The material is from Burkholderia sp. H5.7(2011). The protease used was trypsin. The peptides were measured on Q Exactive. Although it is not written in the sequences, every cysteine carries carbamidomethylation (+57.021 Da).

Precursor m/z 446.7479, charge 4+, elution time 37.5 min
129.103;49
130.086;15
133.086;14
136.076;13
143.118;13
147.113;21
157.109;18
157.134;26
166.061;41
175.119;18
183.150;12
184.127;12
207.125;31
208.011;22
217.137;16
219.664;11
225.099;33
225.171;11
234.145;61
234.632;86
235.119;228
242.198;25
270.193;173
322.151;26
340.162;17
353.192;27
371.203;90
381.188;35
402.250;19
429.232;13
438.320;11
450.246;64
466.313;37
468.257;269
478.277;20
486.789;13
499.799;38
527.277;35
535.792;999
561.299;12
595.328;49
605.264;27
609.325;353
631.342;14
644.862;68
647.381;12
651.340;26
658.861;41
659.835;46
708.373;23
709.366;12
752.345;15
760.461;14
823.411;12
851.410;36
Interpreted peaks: 147.113 (y1); 234.145 (y2); 371.203 (y3); 468.257 (y4); 234.632 (y4^2); 659.835 (y11^2); 709.366 (y12^2); 270.193 (b2); 184.127 (b3^2); 466.313 (b4); 478.277 (b8^2); 535.792 (b9^2); 609.325 (b10^2); 658.861 (b11^2); 129.103 (y1-H2O); 130.086 (y1-NH3); 353.192 (y3-H2O); 450.246 (y4-H2O); 175.119 (b3-H2O^2); 527.277 (b9-NH3^2); 242.198 (a2); 438.320 (a4); 595.328 (p^3); 207.125 (int PH-CO); 225.099 (int HS); 235.119 (int PH); 322.151 (int PHS)
Top hit: RIPVAFRDDFVPHSK [0.99]
PTMs: none | Molecular formula: C82H126N24O21 | Mass error: +5.3 ppm | Intensity explained: 83% | Bonds covered: 10 of 14 | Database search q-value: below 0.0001